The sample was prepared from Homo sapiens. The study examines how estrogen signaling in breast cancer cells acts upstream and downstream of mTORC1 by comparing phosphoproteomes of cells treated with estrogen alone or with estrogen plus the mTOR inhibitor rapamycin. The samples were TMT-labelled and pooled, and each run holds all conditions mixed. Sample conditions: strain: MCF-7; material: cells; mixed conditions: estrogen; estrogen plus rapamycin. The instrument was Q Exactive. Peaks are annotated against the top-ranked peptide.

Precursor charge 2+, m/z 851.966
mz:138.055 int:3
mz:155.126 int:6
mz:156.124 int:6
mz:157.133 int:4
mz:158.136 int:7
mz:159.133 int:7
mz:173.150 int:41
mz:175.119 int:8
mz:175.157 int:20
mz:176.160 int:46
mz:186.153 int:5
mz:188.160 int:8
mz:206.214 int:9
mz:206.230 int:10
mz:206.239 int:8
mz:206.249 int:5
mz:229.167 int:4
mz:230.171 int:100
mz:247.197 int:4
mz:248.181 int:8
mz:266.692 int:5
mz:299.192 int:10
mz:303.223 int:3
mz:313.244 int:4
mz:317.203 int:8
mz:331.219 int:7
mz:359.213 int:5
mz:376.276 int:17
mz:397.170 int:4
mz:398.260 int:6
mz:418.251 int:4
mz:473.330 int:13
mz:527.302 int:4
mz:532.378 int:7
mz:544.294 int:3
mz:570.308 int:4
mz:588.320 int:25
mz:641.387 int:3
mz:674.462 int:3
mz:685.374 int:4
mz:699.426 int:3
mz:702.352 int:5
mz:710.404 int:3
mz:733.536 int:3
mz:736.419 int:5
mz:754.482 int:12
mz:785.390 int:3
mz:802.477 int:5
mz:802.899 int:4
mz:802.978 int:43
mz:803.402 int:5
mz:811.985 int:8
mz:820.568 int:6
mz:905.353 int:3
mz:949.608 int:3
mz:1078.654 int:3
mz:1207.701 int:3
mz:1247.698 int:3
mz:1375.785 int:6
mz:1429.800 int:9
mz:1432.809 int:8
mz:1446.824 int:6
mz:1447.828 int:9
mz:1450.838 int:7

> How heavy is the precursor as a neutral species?
1701.917 Da = 2 × (m/z − 1.00728).

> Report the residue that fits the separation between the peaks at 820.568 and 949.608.
The spacing comes out at 129.040. That corresponds to glutamate (E), residue mass 129.043.

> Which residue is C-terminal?
Lysine (K)

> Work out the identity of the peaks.
376.276 is y(1), 733.536 is y(2), 820.568 is y(3), 949.608 is y(4), 1078.654 is y(5), 1207.701 is y(6), 397.170 is b(1), 398.260 is b(2)-H3PO4, 527.302 is b(3)-H3PO4, 785.390 is b(5)-H3PO4, 802.978 is precursor-H3PO4++, 230.171 is cleaved tag

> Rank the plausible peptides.
(+229.16)-S(+79.97)VEEESK(+229.16)K(+229.16)
Estimated confidence: high
Close rivals: none

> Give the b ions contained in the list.
b1.

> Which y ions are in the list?
y1, y2, y3, y4, y5 and y6.

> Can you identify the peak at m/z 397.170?
At m/z 397.170 the ion is b(1), which denotes the first residue (S), charge 1+.

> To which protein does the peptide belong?
USP6 N-terminal-like protein (USP6NL, Q92738), residues 435 to 442.